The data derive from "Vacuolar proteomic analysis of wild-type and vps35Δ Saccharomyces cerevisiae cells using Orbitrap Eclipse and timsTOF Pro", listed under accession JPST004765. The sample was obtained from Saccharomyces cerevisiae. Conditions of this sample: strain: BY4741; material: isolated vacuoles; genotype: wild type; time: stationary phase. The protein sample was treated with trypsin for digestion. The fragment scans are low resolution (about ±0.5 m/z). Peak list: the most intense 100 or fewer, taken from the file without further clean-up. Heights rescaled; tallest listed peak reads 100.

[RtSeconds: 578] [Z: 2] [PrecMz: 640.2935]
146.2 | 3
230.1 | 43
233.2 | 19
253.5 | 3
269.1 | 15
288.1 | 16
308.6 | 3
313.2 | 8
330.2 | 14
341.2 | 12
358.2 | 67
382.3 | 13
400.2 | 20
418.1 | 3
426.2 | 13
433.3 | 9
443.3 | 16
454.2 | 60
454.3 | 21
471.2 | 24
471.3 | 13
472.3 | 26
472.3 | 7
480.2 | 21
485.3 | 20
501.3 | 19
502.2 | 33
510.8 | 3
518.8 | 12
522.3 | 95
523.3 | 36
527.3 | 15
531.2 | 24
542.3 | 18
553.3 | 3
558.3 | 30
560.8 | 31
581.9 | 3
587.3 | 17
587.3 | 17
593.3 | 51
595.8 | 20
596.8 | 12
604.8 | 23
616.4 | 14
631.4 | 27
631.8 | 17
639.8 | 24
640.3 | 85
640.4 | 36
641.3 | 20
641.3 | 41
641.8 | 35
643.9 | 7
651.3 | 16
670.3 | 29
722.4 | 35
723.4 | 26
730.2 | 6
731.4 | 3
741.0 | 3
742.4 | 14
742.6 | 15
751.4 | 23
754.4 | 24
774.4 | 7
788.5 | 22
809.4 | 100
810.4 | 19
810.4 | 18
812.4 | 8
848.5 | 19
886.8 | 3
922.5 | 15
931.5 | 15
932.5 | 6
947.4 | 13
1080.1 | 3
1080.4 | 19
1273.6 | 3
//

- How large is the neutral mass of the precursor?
  Applying (m/z − 1.00728) × 2 yields 1278.572 Da.

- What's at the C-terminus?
  K (lysine).

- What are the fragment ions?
  330.2 = a4+; 341.2 = b4-NH3+; 358.2 = b4+; 443.3 = a5+; 454.2 = b5-NH3+; 471.2 = b5+; 518.8 = y9++; 522.3 = y4+; 523.3 = y4+ 13C; 558.3 = b6+; 593.3 = y5+; 604.8 = y11++; 631.4 = parent-H2O++; 670.3 = b7-NH3+; 722.4 = y6+; 809.4 = y7+; 810.4 = y7+ 13C; 922.5 = y8+

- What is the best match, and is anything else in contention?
  - AGDNISEAPYDK, 99%